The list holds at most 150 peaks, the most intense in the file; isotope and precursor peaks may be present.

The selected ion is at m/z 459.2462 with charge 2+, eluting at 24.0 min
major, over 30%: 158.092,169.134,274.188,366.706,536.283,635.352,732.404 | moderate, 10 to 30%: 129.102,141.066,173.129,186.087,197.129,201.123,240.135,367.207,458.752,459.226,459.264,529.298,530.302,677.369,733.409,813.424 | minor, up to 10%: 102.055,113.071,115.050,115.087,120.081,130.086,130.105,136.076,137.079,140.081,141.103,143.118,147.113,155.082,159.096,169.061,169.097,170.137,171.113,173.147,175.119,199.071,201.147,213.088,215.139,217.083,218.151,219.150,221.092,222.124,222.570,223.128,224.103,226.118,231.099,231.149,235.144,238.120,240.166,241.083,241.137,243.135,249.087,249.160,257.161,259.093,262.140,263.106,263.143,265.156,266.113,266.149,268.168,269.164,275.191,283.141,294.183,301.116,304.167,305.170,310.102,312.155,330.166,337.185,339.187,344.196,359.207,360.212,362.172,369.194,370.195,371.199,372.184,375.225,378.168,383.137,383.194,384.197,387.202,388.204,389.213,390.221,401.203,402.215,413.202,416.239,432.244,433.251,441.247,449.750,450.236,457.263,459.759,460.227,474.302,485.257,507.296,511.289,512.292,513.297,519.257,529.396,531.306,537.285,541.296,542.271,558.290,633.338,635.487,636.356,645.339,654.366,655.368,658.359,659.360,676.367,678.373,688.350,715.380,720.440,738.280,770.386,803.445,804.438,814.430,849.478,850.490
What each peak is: 175.12 (y1 +R); 274.19 (y2 +V); 389.21 (y3 +D); 536.28 (y4 +F); 635.35 (y5 +V); 732.40 (y6 +P); 366.71 (y6++); 803.45 (y7 +A); 186.09 (b2 +NA); 283.14 (b3 +P); 257.16 (y2-NH3); 372.18 (y3-NH3); 519.26 (y4-NH3); 715.38 (y6-NH3); 169.06 (b2-NH3); 266.11 (b3-NH3); 158.09 (a2); 450.24 (precursor-H2O++); 141.10 (int AP-CO); 169.10 (int AP); 169.13 (int PV-CO); 197.13 (int PV); 268.17 (int APV); 344.20 (int PVF); 362.17 (int VFD); 459.23 (int PVFD); 558.29 (int PVFDV); 120.08 (immonium F); 159.10 (a2 isotope); 170.14 (int PV-CO isotope); 275.19 (y2 isotope); 367.21 (y6++ isotope); 390.22 (y3 isotope); 460.23 (int PVFD isotope); 537.29 (y4 isotope); 636.36 (y5 isotope); 733.41 (y6 isotope)
Suggested sequence: NAPVFDVR (confidence 99%)
Molecular formula: C41H64N12O12
Monoisotopic mass: 916.4767 Da
Mass error: +1.3 ppm
Cleavages seen: 7 of 7
Protein match: Beta-lactamase domain protein (Celly_2208, F0RFQ4)
Taxon: Cellulophaga lytica
Neutral mass: 916.478 Da
Order taken from the database: none

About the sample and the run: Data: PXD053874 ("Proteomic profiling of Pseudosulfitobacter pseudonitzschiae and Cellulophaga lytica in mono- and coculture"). The study covers Cellulophaga lytica and Pseudosulfitobacter pseudonitzschiae. The sample: material: cells from agar colonies; medium: RMAR agar (1.2% agar). Proteins were cut into peptides with trypsin. Instrument and fragmentation method: Orbitrap Exploris 480, HCD.